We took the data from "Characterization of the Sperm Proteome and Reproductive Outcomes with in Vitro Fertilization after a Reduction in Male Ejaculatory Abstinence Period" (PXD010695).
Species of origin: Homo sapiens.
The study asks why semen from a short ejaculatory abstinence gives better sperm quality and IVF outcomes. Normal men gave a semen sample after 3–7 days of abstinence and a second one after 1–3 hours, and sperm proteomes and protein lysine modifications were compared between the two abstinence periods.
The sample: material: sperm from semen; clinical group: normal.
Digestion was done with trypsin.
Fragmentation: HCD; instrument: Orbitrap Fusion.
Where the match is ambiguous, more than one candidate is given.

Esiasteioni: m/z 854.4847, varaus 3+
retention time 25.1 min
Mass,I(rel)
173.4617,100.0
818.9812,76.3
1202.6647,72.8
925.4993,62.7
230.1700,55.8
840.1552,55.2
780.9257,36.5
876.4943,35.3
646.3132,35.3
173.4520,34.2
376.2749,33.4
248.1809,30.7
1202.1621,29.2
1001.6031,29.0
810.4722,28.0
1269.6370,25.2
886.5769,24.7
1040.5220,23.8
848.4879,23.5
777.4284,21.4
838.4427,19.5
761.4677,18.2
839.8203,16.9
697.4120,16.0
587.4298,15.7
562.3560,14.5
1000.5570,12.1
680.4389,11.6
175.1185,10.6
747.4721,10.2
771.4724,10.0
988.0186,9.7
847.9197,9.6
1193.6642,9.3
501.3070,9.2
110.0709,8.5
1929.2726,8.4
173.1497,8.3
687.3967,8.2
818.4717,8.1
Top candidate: [TMT6plex]-K[TMT6plex]IADDK[TMT6plex]YN[Deamidated]DTFWK[TMT6plex] 0.99
Monoisotopic mass: 2560.4349 Da; Precursor mass error: -1.0 ppm; Explained intensity: 49%; Bond coverage: 8 of 12; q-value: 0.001; Protein match: Endoplasmin (HSP90B1, P14625); Measured neutral mass: 2560.432 Da
What each peak is:
230.1700	tag ion
376.2749	y1
501.3070	b5^2+
562.3560	y2
587.4298	b1
761.4677	b7^2+
780.9257	y8^2+
810.4722	y4
818.9812	b8^2+
838.4427	y9^2+
848.4879	p-H2O^3+
876.4943	b9^2+
886.5769	b4
925.4993	y5
988.0186	y12^2+
1000.5570	b11^2+
1001.6031	b5
1040.5220	y6